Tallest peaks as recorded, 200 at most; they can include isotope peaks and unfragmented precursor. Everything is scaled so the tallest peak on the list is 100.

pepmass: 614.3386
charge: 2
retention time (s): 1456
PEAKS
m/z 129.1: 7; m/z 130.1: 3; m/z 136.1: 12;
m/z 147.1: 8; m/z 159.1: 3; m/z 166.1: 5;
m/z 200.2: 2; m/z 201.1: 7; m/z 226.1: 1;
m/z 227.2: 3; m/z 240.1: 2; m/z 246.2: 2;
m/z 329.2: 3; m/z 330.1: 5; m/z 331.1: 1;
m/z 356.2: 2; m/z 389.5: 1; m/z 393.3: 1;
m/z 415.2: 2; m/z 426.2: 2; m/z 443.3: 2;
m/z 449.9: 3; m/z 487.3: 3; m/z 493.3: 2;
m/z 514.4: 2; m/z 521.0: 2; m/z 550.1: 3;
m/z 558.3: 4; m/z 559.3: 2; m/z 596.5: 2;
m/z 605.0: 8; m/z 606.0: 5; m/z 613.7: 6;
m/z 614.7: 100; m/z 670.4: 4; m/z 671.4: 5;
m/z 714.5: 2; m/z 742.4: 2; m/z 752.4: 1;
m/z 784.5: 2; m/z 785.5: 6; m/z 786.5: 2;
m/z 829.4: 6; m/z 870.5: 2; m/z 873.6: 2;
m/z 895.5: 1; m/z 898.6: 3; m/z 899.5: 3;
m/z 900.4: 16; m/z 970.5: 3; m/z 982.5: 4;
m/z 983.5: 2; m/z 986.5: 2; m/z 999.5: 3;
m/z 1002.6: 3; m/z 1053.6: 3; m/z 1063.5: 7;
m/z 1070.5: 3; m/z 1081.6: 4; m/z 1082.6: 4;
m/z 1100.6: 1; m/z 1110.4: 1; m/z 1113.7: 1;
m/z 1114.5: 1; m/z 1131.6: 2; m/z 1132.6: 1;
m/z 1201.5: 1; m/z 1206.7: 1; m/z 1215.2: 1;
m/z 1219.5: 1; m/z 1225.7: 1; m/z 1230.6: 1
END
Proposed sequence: ISELLQGSAGPR - 0.95
PTMs: none | Calculated monoisotopic mass: 1226.6619 Da | Precursor mass error: +0.6 ppm | Intensity explained: 16% | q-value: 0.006 | Protein: Kinesin-like protein KIF26B (Kif26b, Q7TNC6) | Species: Mus musculus | Neutral mass: 1226.663 Da | Residues the ladder does not order: I1-S2, L5-G7, S8-A9, G10-P11
Peaks accounted for: 329.2 [y3], 487.3 [y5], 785.5 [y8], 393.3 [y8++], 898.6 [y9], 449.9 [y9++], 514.4 [y10++], 201.1 [b2], 330.1 [b3], 443.3 [b4], 1053.6 [b11], 415.2 [a4], 605.0 [p-H2O++], 786.5 [y8 isotope]

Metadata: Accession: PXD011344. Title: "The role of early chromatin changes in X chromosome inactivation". The sample was prepared from Mus musculus. Sample conditions: strain: TX1072 female embryonic stem cell line or derived clone; material: embryonic stem cell nuclear extract; extract: anti-FLAG immunoprecipitation, on-bead digest. Digestion protease: trypsin. Measured on Orbitrap Fusion (HCD). Fragment m/z values are accurate only to about 0.5.